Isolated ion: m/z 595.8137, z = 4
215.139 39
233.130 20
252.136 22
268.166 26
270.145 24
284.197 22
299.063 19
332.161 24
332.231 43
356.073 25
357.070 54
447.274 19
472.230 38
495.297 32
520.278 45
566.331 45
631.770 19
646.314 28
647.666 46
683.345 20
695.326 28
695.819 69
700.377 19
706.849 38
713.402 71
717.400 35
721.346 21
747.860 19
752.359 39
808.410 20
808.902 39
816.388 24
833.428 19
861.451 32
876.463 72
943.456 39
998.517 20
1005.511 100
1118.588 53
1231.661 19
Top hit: VKPTAYGMEATLIEYFAYK[Carbamidomethyl]K, 35%
Neutral mass: 2379.226 Da
What each peak is:
252.136,PTA-H2O internal
270.145,PTA internal
332.231,y2
495.297,y3
566.331,y4
700.377,b7-NH3
713.402,y5
717.400,b7
876.463,y6
943.456,b17²⁺
1005.511,y7
1118.588,y8
1231.661,y9

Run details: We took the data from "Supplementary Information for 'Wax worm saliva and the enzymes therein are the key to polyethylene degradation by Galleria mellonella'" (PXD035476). The sample under study is from Galleria mellonella. Conditions of this sample: material: saliva; time: larva; medium: beeswax. Proteolysis was carried out with trypsin. Source instrument: Q Exactive HF.